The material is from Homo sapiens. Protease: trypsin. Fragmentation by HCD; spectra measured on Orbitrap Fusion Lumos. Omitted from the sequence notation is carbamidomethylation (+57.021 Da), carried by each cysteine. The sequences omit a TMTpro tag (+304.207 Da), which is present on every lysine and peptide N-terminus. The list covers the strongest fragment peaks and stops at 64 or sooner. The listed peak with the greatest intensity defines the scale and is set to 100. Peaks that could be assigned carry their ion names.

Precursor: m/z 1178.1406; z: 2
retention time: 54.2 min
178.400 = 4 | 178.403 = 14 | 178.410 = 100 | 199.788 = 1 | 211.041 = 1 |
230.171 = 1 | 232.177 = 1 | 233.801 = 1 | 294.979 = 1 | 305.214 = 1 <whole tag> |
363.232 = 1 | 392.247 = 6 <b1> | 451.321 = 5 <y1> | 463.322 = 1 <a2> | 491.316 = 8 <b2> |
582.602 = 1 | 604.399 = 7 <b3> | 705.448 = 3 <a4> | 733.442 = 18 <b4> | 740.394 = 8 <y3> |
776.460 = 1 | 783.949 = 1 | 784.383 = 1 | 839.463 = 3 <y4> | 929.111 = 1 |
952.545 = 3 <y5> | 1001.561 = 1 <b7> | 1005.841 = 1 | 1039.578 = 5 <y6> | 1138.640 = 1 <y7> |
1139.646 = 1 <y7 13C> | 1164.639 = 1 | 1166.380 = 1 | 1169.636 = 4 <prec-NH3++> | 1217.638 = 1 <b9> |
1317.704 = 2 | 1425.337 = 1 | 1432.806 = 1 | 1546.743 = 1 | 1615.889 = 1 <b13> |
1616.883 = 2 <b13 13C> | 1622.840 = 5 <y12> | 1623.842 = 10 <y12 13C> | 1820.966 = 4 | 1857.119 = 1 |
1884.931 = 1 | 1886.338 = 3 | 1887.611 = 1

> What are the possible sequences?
{"SVLEPGNSEVSLVCEK": "confident"}

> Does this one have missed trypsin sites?
Missed sites: 0.